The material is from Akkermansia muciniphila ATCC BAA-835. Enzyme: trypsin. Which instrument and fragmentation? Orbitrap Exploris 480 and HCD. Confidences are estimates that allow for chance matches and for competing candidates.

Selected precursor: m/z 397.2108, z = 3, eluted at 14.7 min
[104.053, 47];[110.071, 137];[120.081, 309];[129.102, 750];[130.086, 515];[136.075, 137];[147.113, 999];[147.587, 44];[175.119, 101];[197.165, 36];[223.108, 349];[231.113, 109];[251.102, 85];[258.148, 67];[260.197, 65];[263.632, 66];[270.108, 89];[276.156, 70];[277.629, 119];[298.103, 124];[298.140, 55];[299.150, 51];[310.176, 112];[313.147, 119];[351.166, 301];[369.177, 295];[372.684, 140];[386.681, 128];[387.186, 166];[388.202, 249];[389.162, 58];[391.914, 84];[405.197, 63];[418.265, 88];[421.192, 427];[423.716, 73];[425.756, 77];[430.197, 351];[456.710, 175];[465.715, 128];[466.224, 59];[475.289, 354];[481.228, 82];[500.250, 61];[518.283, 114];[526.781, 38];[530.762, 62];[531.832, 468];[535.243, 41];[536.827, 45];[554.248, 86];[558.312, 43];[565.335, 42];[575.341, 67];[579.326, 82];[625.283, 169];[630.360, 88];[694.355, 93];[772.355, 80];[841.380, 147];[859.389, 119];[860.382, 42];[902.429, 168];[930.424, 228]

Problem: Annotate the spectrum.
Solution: 147.113 is y1 +K, 260.197 is y2 +L, 418.265 is y4 +SA, 565.335 is y5 +F, 526.781 is y9^2, 147.587 is b2^2 +HR, 554.248 is b4 +ME, 277.629 is b4^2, 625.283 is b5 +A, 313.147 is b5^2, 772.355 is b6 +F, 386.681 is b6^2, 859.389 is b7 +S, 430.197 is b7^2, 930.424 is b8 +A, 465.715 is b8^2, 129.102 is y1-H2O, 130.086 is y1-NH3, 310.176 is y6-NH3^2, 276.156 is b2-H2O, 841.380 is b7-H2O, 421.192 is b7-H2O^2, 456.710 is b8-H2O^2, 902.429 is a8, 104.053 is imm M, 110.071 is imm H, 120.081 is imm F

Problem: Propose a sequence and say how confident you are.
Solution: HRMEAFSALK (confident)

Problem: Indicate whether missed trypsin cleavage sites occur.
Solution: 1: after R2.

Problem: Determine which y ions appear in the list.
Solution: y1, y2, y4, y5 and y9.

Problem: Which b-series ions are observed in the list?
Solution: b2, b4, b5, b6, b7 and b8.

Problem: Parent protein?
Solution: Peptide chain release factor 2 (prfB, B2UMD9), residues 25 to 34.